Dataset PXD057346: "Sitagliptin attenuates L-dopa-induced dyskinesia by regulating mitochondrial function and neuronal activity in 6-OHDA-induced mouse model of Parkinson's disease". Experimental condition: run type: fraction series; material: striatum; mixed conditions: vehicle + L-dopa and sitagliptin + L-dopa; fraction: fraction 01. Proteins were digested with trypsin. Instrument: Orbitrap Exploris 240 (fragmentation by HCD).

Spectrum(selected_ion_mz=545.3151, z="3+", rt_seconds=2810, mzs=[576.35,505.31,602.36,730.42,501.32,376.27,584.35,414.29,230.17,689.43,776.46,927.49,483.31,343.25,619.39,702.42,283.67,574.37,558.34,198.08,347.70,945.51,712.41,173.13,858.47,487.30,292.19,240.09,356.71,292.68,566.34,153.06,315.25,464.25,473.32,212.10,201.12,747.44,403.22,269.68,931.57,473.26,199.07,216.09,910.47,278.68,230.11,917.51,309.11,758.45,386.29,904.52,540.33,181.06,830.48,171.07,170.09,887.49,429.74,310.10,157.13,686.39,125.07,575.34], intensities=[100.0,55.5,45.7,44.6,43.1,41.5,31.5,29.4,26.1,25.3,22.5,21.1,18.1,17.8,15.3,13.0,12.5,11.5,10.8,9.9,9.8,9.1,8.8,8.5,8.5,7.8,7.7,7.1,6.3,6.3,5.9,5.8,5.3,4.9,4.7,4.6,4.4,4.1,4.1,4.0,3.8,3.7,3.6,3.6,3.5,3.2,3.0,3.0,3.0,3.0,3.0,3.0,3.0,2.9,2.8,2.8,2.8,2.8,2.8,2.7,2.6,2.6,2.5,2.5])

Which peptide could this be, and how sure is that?
* [TMT6plex]-LASTQQSLAEK[TMT6plex]: 99%

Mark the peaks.
576.35 is y3 | 505.31 is y2 | 602.36 is b4 | 730.42 is b5 | 501.32 is b3 | 376.27 is y1 | 584.35 is b4-H2O | 414.29 is b2 | 230.17 is whole tag | 689.43 is y4 | 776.46 is y5 | 927.49 is b7-H2O | 483.31 is b3-H2O | 343.25 is b1 | 702.42 is a5 | 574.37 is a4 | 558.34 is y3-H2O | 198.08 is QS-H2O internal | 945.51 is b7 | 712.41 is b5-H2O | 173.13 is SL-CO internal | 858.47 is b6 | 487.30 is y2-H2O | 315.25 is a1 | 473.32 is a3 | 212.10 is TQ-H2O internal | 201.12 is SL internal | 216.09 is QS internal | 230.11 is TQ internal | 917.51 is a7 | 758.45 is y5-H2O | 386.29 is a2 | 904.52 is y6 | 830.48 is a6 | 887.49 is y6-NH3

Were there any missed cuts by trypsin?
Missed cleavages: none.

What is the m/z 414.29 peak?
Ion: b2. m/z: 414.29. Corresponds to the first 2 residues (LA), charge 1+.

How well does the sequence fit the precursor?
With a calculated m/z of 545.3224, the error comes to -13.3 ppm.

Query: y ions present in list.
y1, y2, y3, y4, y5 and y6.